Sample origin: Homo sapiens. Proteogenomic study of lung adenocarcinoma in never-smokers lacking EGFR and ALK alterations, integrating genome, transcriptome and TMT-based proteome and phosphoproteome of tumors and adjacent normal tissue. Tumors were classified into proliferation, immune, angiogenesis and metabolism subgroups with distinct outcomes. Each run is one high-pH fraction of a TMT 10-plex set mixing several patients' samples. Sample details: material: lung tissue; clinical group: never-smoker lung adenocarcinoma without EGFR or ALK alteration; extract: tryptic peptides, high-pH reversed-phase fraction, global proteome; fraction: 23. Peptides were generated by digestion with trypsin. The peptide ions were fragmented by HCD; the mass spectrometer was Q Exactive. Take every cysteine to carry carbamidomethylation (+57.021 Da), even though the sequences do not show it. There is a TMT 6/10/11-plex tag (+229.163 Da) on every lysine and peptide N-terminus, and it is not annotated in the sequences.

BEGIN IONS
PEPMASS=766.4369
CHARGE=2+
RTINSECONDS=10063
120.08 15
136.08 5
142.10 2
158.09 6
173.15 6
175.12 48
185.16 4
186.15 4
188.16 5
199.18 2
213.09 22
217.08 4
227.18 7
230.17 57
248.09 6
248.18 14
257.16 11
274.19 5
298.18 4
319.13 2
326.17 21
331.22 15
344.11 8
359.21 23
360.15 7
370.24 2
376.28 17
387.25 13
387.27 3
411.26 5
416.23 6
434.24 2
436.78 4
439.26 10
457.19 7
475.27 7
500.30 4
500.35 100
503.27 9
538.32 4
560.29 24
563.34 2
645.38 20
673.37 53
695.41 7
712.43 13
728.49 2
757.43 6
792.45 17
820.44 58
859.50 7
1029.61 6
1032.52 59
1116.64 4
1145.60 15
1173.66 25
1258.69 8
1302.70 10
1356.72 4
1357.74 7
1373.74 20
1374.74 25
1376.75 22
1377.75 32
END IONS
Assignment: EGSGLFPDLLVR, high
Molecular formula: C67[13C]4H115N16[15N]O20 | Precursor error: -1.1 ppm | Cleavages seen: 10 of 11 | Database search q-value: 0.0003 | Protein: Dynein axonemal assembly factor 5 (DNAAF5, Q86Y56) | Position in protein: 815-826 | Measured neutral mass: 1530.859 Da | Order not shown by the fragments: P7-D8
Peaks accounted for: y4+ = 500.35, b8+ = 1032.52, b6+ = 820.44, cleaved tag = 230.17, b5+ = 673.37, y1+ = 175.12, y11+ = 1173.66, b4+ = 560.29, b1+ = 359.21, internal PD = 213.09, internal PDL = 326.17, a5+ = 645.38, a6+ = 792.45, Imm-F = 120.08, a1+ = 331.22, b9+ = 1145.60, y6+ = 712.43, y2-NH3+ = 257.16, internal PDLL = 439.26, b3+ = 503.27, b10+ = 1258.69, internal LL = 227.18, internal FPD = 360.15, y7+ = 859.50, y6-NH3+ = 695.41, a3+ = 475.27, y1-NH3+ = 158.09, b2+ = 416.23, precursor-H2O++ = 757.43, y9+ = 1029.61, y2+ = 274.19, internal PDLLV = 538.32, y10+ = 1116.64, y3+ = 387.27, y3-NH3+ = 370.24, internal LL-CO = 199.18